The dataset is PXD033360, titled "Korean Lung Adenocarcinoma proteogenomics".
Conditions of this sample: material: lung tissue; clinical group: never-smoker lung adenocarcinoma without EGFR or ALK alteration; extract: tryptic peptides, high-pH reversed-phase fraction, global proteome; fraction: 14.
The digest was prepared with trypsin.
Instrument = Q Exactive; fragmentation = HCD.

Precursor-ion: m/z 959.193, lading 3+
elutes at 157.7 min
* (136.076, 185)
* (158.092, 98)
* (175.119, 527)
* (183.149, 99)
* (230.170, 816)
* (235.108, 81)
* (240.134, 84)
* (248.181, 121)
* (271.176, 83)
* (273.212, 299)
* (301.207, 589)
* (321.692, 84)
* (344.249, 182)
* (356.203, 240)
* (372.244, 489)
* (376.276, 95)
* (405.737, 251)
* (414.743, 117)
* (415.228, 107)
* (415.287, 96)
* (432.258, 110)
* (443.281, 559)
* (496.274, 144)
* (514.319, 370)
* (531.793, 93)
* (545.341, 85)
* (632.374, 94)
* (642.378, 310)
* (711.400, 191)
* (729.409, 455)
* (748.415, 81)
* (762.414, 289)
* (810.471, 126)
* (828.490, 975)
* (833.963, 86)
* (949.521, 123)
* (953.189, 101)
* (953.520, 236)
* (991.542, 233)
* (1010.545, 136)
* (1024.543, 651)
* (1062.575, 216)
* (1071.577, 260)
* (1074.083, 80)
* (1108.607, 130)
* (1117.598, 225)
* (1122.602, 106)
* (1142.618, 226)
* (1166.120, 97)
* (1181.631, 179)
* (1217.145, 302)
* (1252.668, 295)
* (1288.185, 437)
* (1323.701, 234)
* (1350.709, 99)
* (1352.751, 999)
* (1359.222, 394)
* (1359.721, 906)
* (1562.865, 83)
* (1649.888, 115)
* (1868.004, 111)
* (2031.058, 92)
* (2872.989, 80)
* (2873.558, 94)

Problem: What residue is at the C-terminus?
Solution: The residue is arginine (R).

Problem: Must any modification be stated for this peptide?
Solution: Yes, report a TMT 6/10/11-plex tag on the N-terminus.

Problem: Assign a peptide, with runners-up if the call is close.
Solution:
1. [TMT6plex]-AAAAQSVYAFSARPLAGGEPVSLGSLR (0.99)

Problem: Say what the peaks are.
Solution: Imm-Y 136.076 | y1-NH3+ 158.092 | y1+ 175.119 | intact tag 230.170 | internal-YA 235.108 | y2-NH3+ 271.176 | a1+ 273.212 | b1+ 301.207 | a2+ 344.249 | b2+ 372.244 | y4-NH3+ 415.228 | a3+ 415.287 | y4+ 432.258 | b3+ 443.281 | b4+ 514.319 | y5+ 545.341 | y6+ 632.374 | b5+ 642.378 | b6-H2O+ 711.400 | b6+ 729.409 | b13++ 762.414 | b7-H2O+ 810.471 | y17++ 833.963 | precursor-H2O+++ 953.189 | precursor-NH3+++ 953.520 | b8+ 991.542 | b19++ 1024.543 | b9+ 1062.575 | y11+ 1071.577 | y21++ 1074.083 | y22++ 1117.598 | b21++ 1122.602 | y12+ 1142.618 | b22++ 1166.120 | y23++ 1181.631 | y24++ 1217.145 | y25++ 1252.668 | y26++ 1288.185 | y14+ 1352.751 | y16-NH3+ 1562.865 | y17-NH3+ 1649.888 | y19-NH3+ 1868.004 | b19-NH3+ 2031.058

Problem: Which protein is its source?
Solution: Glutathione peroxidase 1 (GPX1, P07203), residues 10 to 36.

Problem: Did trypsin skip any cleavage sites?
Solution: None were missed.